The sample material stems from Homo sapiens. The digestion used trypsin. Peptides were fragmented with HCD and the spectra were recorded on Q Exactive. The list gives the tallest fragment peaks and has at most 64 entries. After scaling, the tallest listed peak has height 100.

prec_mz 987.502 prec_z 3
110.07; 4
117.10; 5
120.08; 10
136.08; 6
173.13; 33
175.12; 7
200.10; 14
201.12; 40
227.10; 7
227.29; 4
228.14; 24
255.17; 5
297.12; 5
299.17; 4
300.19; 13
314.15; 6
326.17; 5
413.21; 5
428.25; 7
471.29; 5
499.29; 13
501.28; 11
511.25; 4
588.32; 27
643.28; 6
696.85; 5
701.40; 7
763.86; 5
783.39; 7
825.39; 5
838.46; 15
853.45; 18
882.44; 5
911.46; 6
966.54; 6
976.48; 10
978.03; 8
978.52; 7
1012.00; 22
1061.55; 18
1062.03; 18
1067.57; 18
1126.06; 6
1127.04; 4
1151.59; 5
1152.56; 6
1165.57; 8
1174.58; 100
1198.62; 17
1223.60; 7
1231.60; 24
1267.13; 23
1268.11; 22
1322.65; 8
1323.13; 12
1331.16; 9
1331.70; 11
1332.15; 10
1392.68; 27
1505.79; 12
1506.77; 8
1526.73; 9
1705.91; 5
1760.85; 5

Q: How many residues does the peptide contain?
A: Residue count: 26.

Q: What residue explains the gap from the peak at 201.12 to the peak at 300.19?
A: Delta = 99.07; match: valine (V) (residue mass 99.07).

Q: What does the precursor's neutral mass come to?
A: 2959.484 Da, from (m/z − 1.00728) × 3.

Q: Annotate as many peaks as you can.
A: 175.12 -> y1; 501.28 -> y4; 588.32 -> y5; 701.40 -> y6; 838.46 -> y7; 966.54 -> y8; 1067.57 -> y9; 1198.62 -> y10; 1392.68 -> y11; 696.85 -> y11(2+); 1505.79 -> y12; 1705.91 -> y14; 853.45 -> y14(2+); 976.48 -> y16(2+); 1012.00 -> y17(2+); 1061.55 -> y18(2+); 1126.06 -> y19(2+); 1174.58 -> y20(2+); 1231.60 -> y21(2+); 1267.13 -> y22(2+); 1331.16 -> y23(2+); 201.12 -> b2; 300.19 -> b3; 428.25 -> b4; 499.29 -> b5; 1062.03 -> b19(2+); 1165.57 -> y20-H2O(2+); 1322.65 -> y23-NH3(2+); 173.13 -> a2; 471.29 -> a5; 200.10 -> QA internal; 227.10 -> PE internal; 228.14 -> VQ internal; 299.17 -> VQA internal; 314.15 -> QAN internal; 326.17 -> PEV internal; 110.07 -> H immonium

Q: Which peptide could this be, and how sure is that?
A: SLVQANPEVAMDSIIH[Carbamidomethyl]MTQHISPTQR
Estimated confidence: 90%

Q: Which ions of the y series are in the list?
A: y1, y4, y5, y6, y7, y8, y9, y10, y11, y12, y14, y16, y17, y18, y19, y20, y21, y22 and y23.